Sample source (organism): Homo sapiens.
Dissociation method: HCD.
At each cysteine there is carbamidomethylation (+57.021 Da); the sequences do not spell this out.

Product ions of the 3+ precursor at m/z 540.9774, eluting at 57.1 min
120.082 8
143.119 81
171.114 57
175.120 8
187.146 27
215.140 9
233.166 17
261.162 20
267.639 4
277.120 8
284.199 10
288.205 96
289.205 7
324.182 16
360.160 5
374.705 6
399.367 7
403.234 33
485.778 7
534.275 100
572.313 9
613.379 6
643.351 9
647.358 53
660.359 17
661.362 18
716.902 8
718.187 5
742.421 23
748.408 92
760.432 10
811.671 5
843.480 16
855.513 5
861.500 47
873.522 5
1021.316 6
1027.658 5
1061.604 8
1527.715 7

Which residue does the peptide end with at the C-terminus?
The residue is arginine (R).

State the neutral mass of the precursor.
1619.910 Da; that is (m/z − 1.00728) times 3.

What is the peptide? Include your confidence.
1. AVLFETVLTIMDIR (99%)

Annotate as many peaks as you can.
| m/z | ion |
|---|---|
| 120.082 | imm(F) |
| 143.119 | a2 |
| 171.114 | b2 |
| 175.120 | y1 |
| 187.146 | internal-LT-CO |
| 215.140 | internal-LT |
| 233.166 | internal-LF-CO |
| 261.162 | internal-LF |
| 267.639 | y4++ |
| 277.120 | internal-FE |
| 284.199 | b3 |
| 288.205 | y2 |
| 324.182 | y5++ |
| 360.160 | internal-IMD |
| 374.705 | y6++ |
| 403.234 | y3 |
| 534.275 | y4 |
| 643.351 | b6-H2O |
| 647.358 | y5 |
| 660.359 | y11-H2O++ |
| 661.362 | b6 |
| 716.902 | y12-H2O++ |
| 742.421 | b7-H2O |
| 748.408 | y6 |
| 760.432 | b7 |
| 843.480 | y7-H2O |
| 855.513 | b8-H2O |
| 861.500 | y7 |
| 873.522 | b8 |
| 1061.604 | y9 |

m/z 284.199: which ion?
The m/z 284.199 peak is b3, meaning the first 3 residues (AVL), charge 1+.

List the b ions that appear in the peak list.
b2, b3, b6, b7 and b8.